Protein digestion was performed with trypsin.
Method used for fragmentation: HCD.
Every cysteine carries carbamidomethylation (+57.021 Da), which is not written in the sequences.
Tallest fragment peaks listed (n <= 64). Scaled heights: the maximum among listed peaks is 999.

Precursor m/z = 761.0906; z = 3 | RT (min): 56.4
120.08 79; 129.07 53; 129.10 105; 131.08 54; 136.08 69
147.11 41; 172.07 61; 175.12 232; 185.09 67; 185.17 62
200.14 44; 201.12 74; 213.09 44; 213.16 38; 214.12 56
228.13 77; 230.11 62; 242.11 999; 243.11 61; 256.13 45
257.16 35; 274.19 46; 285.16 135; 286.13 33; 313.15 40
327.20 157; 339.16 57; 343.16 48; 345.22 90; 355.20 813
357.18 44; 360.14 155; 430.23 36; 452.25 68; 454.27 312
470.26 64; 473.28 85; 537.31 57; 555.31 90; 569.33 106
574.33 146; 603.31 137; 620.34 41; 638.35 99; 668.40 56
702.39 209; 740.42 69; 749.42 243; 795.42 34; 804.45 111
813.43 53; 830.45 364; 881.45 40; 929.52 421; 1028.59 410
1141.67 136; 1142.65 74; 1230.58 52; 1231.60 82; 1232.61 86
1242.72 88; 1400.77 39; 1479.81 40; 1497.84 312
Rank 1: (ac)-AQIVTTQPGTTIVVQQTQAVR
Confidence: confident
Also possible: -
Modifications: acetylation on the N-terminus; Chemical formula: C98H169N29O33; Calculated mass: 2280.2438 Da; Precursor error: +2.7 ppm; Intensity explained: 77%; Bonds covered: 17 of 20; Residues whose order the peaks leave open: A1-Q2, T6-Q7, G9-T10
Peak labels:
- 175.12: y1+
- 185.17: int IV-CO
- 200.14: int VQ-CO
- 201.12: int VT
- 213.16: int IV
- 214.12: a2+
- 228.13: int VQ
- 230.11: int TQ
- 242.11: b2+
- 256.13: int PGT
- 257.16: y2-NH3+
- 274.19: y2+
- 327.20: a3+
- 345.22: y3+
- 355.20: b3+
- 357.18: int PGTT
- 454.27: b4+
- 470.26: int PGTTI
- 473.28: y4+
- 537.31: b5-H2O+
- 555.31: b5+
- 569.33: int PGTTIV
- 574.33: y5+
- 638.35: b6-H2O+
- 702.39: y6+
- 740.42: y14-H2O++
- 749.42: y14++
- 804.45: y15-H2O++
- 813.43: y7-NH3+
- 830.45: y7+
- 929.52: y8+
- 1028.59: y9+
- 1141.67: y10+
- 1242.72: y11+
- 1400.77: y13+
- 1497.84: y14+